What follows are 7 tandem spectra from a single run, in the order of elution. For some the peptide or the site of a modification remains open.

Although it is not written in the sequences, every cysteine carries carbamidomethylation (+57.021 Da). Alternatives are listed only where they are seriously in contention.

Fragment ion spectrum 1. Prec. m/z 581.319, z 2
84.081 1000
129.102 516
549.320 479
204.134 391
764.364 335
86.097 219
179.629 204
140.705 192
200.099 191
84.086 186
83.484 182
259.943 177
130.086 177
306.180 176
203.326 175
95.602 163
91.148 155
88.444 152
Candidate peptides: {"KGLVIM[Oxidation]ANDGK": "60%", "other": "40%"}
Observed mass: 1160.623 Da
Ion assignments:
84.081 1000 = K-NH3 immonium
129.102 516 = y1-H2O
549.320 479 = prec-CH4SO 2+
204.134 391 = y2
764.364 335 = y7
86.097 219 = L/I immonium
179.629 204 = unknown
140.705 192 = unknown
200.099 191 = unknown
84.086 186 = unknown
83.484 182 = unknown
259.943 177 = unknown
130.086 177 = y1-NH3
306.180 176 = unknown
203.326 175 = unknown
95.602 163 = unknown
91.148 155 = unknown
88.444 152 = unknown

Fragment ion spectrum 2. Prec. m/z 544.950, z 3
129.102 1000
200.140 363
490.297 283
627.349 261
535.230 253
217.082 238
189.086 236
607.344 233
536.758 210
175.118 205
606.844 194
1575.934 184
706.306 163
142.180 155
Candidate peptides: {"KSYGEAEQIHTITR": "60%", "other": "40%"}
Observed mass: 1631.828 Da
Ion assignments:
129.102 1000 = unknown
200.140 363 = unknown
490.297 283 = y4
627.349 261 = y5
535.230 253 = unknown
217.082 238 = unknown
189.086 236 = unknown
607.344 233 = unknown
536.758 210 = unknown
175.118 205 = y1
606.844 194 = unknown
1575.934 184 = unknown
706.306 163 = unknown
142.180 155 = unknown

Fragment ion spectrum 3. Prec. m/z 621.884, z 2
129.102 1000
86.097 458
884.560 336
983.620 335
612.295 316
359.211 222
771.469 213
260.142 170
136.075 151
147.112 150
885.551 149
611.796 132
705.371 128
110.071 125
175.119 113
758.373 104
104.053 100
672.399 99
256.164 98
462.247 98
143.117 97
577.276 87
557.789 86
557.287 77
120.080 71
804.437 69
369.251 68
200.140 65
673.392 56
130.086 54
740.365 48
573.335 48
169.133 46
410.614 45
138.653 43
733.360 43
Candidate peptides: {"MKVLVNGQLLK": "99%"}
Modified residues: none
Explained intensity: 57%
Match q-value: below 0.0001
Source protein: D-alanine aminotransferase (BATR1942_02460, A0ABN3Z7J8)
Taxon: Bacillus atrophaeus
Observed mass: 1241.753 Da
Stretches of unproven order: M1-K2, N6-L10
Ion assignments:
129.102 1000 = y1-H2O
86.097 458 = L/I immonium
884.560 336 = y8
983.620 335 = y9
612.295 316 = unknown
359.211 222 = b3
771.469 213 = y7
260.142 170 = b2
136.075 151 = unknown
147.112 150 = y1
885.551 149 = unknown
611.796 132 = unknown
705.371 128 = unknown
110.071 125 = unknown
175.119 113 = unknown
758.373 104 = unknown
104.053 100 = M immonium
672.399 99 = y6
256.164 98 = unknown
462.247 98 = unknown
143.117 97 = unknown
577.276 87 = unknown
557.789 86 = unknown
557.287 77 = unknown
120.080 71 = unknown
804.437 69 = unknown
369.251 68 = unknown
200.140 65 = unknown
673.392 56 = unknown
130.086 54 = y1-NH3
740.365 48 = unknown
573.335 48 = unknown
169.133 46 = unknown
410.614 45 = unknown
138.653 43 = unknown
733.360 43 = unknown

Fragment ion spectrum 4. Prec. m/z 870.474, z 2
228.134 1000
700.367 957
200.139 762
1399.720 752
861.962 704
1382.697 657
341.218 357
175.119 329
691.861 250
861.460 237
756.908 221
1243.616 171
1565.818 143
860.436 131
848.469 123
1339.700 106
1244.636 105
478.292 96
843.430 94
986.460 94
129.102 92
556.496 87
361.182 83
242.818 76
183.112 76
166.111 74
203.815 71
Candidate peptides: {"NLIPTVIEQTNRGER": "90%"}
Modified residues: none
Explained intensity: 84%
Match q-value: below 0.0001
Source protein: ATP-dependent Clp protease proteolytic subunit (clpP, A0ABM5M1A6)
Taxon: Bacillus atrophaeus
Observed mass: 1738.933 Da
Stretches of unproven order: N1-L2, P4-E8, Q9-R12, G13-E14
Ion assignments:
228.134 1000 = b2
700.367 957 = y12 2+
200.139 762 = a2
1399.720 752 = y12
861.962 704 = prec-NH3 2+
1382.697 657 = y12-NH3
341.218 357 = b3
175.119 329 = y1
691.861 250 = y12-NH3 2+
861.460 237 = prec-H2O 2+
756.908 221 = y13 2+
1243.616 171 = unknown
1565.818 143 = b14
860.436 131 = y7
848.469 123 = unknown
1339.700 106 = unknown
1244.636 105 = unknown
478.292 96 = unknown
843.430 94 = unknown
986.460 94 = unknown
129.102 92 = unknown
556.496 87 = unknown
361.182 83 = y3
242.818 76 = unknown
183.112 76 = unknown
166.111 74 = unknown
203.815 71 = unknown

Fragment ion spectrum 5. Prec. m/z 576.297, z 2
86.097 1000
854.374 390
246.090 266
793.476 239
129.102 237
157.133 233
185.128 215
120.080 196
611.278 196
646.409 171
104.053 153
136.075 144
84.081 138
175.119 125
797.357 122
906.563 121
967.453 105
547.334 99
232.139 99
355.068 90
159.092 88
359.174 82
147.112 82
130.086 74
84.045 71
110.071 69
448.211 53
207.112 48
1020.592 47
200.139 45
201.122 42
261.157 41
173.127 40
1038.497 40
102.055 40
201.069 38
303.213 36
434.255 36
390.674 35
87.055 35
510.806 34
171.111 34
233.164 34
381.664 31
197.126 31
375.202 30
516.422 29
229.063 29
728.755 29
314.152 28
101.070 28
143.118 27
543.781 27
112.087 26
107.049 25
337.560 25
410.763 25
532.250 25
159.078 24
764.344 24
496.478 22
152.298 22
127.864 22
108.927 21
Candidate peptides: {"LAIGWYTDGR": "99%"}
Modified residues: none
Explained intensity: 49%
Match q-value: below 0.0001
Source protein: YmdB (BATR1942_06285, A0ABM5LWH5)
Taxon: Bacillus atrophaeus
Observed mass: 1150.579 Da
Stretches of unproven order: T7-D8
Ion assignments:
86.097 1000 = L/I immonium
854.374 390 = y7
246.090 266 = unknown
793.476 239 = unknown
129.102 237 = unknown
157.133 233 = a2
185.128 215 = b2
120.080 196 = unknown
611.278 196 = y5
646.409 171 = unknown
104.053 153 = unknown
136.075 144 = Y immonium
84.081 138 = unknown
175.119 125 = y1
797.357 122 = y6
906.563 121 = unknown
967.453 105 = y8
547.334 99 = unknown
232.139 99 = y2
355.068 90 = unknown
159.092 88 = W immonium
359.174 82 = unknown
147.112 82 = unknown
130.086 74 = unknown
84.045 71 = unknown
110.071 69 = unknown
448.211 53 = y4
207.112 48 = unknown
1020.592 47 = unknown
200.139 45 = unknown
201.122 42 = unknown
261.157 41 = unknown
173.127 40 = unknown
1038.497 40 = y9
102.055 40 = unknown
201.069 38 = unknown
303.213 36 = unknown
434.255 36 = unknown
390.674 35 = y6-NH3 2+
87.055 35 = unknown
510.806 34 = unknown
171.111 34 = internal IG
233.164 34 = unknown
381.664 31 = unknown
197.126 31 = unknown
375.202 30 = unknown
516.422 29 = unknown
229.063 29 = unknown
728.755 29 = unknown
314.152 28 = unknown
101.070 28 = unknown
143.118 27 = internal IG-CO
543.781 27 = unknown
112.087 26 = R-NH3 immonium
107.049 25 = unknown
337.560 25 = unknown
410.763 25 = unknown
532.250 25 = unknown
159.078 24 = unknown
764.344 24 = unknown
496.478 22 = unknown
152.298 22 = unknown
127.864 22 = unknown
108.927 21 = unknown

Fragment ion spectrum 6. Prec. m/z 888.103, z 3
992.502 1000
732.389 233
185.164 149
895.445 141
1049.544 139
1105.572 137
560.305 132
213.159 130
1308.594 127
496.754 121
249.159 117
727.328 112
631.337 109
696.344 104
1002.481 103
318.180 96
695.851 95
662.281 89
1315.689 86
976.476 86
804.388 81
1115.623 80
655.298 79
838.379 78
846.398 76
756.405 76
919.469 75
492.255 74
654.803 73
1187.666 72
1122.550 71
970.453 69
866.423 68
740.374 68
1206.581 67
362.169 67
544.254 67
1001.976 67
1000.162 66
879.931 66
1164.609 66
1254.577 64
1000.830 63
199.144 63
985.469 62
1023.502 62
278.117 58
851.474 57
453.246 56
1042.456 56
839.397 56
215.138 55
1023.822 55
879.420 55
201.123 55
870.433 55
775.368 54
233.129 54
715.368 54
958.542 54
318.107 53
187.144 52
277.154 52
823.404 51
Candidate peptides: {"IVMGQNLYGYDW[Oxidation]TLPYTAGGDLAK": "75%", "IVM[Oxidation]GQNLYGYDWTLPYTAGGDLAK": "15%"}
Localization is not certain.
Source protein: Spore peptidoglycan hydrolase (BATR1942_18690, A0ABN3ZFU9)
Taxon: Bacillus atrophaeus
Observed mass: 2661.287 Da
Ion assignments, taking the likeliest candidate:
992.502 1000 = y10
732.389 233 = y8
185.164 149 = a2
895.445 141 = y9
1049.544 139 = unknown
1105.572 137 = y11
560.305 132 = y6
213.159 130 = b2
1308.594 127 = unknown
496.754 121 = y10 2+
249.159 117 = internal LY-CO
727.328 112 = unknown
631.337 109 = y7
696.344 104 = y13-NH3 2+
1002.481 103 = y18-NH3 2+ iso1
318.180 96 = unknown
695.851 95 = y13-H2O 2+
662.281 89 = unknown
1315.689 86 = unknown
976.476 86 = b9
804.388 81 = unknown
1115.623 80 = unknown
655.298 79 = unknown
838.379 78 = unknown
846.398 76 = unknown
756.405 76 = b7
919.469 75 = b8
492.255 74 = unknown
654.803 73 = unknown
1187.666 72 = unknown
1122.550 71 = unknown
970.453 69 = unknown
866.423 68 = unknown
740.374 68 = unknown
1206.581 67 = unknown
362.169 67 = internal PYT
544.254 67 = unknown
1001.976 67 = y18-NH3 2+
1000.162 66 = unknown
879.931 66 = unknown
1164.609 66 = unknown
1254.577 64 = b11
1000.830 63 = unknown
199.144 63 = unknown
985.469 62 = unknown
1023.502 62 = unknown
278.117 58 = unknown
851.474 57 = unknown
453.246 56 = unknown
1042.456 56 = unknown
839.397 56 = unknown
215.138 55 = internal TL
1023.822 55 = unknown
879.420 55 = unknown
201.123 55 = y2-NH3
870.433 55 = unknown
775.368 54 = unknown
233.129 54 = unknown
715.368 54 = y8-NH3
958.542 54 = unknown
318.107 53 = internal DW[Oxidation]
187.144 52 = internal TL-CO
277.154 52 = internal LY
823.404 51 = unknown

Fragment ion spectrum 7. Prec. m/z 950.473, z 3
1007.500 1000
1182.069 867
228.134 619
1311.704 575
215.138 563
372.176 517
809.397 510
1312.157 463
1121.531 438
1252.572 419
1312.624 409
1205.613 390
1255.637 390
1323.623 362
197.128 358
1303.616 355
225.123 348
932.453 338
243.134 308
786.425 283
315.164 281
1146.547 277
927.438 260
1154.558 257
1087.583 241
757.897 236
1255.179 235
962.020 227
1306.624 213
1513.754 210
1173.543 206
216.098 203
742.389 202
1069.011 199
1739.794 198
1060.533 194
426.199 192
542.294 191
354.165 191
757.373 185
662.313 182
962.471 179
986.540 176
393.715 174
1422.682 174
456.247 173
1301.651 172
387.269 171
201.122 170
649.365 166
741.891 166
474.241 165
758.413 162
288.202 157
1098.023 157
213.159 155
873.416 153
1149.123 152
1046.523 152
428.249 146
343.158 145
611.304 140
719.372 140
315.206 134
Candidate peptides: {"VQTNVLNDIIMDAVAMNPTPTHNGQR": "90%"}
Modified residues: none
Explained intensity: 32%
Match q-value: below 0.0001
Source protein: GTPase Der (engA, A0ABN3ZB85)
Taxon: Bacillus atrophaeus
Observed mass: 2848.397 Da
Stretches of unproven order: V1-Q2, T3-V5, N7-I10, M11-A13, P18-T19, P20-T21, N23-R26
Ion assignments:
1007.500 1000 = y9
1182.069 867 = unknown
228.134 619 = b2
1311.704 575 = unknown
215.138 563 = unknown
372.176 517 = unknown
809.397 510 = y7
1312.157 463 = unknown
1121.531 438 = y10
1252.572 419 = y11
1312.624 409 = unknown
1205.613 390 = unknown
1255.637 390 = unknown
1323.623 362 = y12
197.128 358 = unknown
1303.616 355 = unknown
225.123 348 = unknown
932.453 338 = unknown
243.134 308 = unknown
786.425 283 = unknown
315.164 281 = internal TNV
1146.547 277 = unknown
927.438 260 = unknown
1154.558 257 = y21 2+
1087.583 241 = unknown
757.897 236 = unknown
1255.179 235 = unknown
962.020 227 = unknown
1306.624 213 = unknown
1513.754 210 = unknown
1173.543 206 = unknown
216.098 203 = unknown
742.389 202 = unknown
1069.011 199 = unknown
1739.794 198 = y16
1060.533 194 = unknown
426.199 192 = b4-NH3
542.294 191 = b5
354.165 191 = unknown
757.373 185 = unknown
662.313 182 = y12 2+
962.471 179 = unknown
986.540 176 = unknown
393.715 174 = unknown
1422.682 174 = y13
456.247 173 = internal LNDI
1301.651 172 = unknown
387.269 171 = unknown
201.122 170 = unknown
649.365 166 = unknown
741.891 166 = unknown
474.241 165 = y4
758.413 162 = unknown
288.202 157 = unknown
1098.023 157 = y20 2+
213.159 155 = unknown
873.416 153 = unknown
1149.123 152 = unknown
1046.523 152 = unknown
428.249 146 = internal TNVL
343.158 145 = internal LND
611.304 140 = y5
719.372 140 = unknown
315.206 134 = unknown

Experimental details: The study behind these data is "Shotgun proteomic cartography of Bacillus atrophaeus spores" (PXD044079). This sample is of Bacillus atrophaeus ATCC 9372 origin. Sample conditions: strain: ATCC 9372; material: spores; extract: SDS-PAGE single band, trypsin digest. The proteins underwent trypsin digestion. These spectra were measured on Q Exactive HF.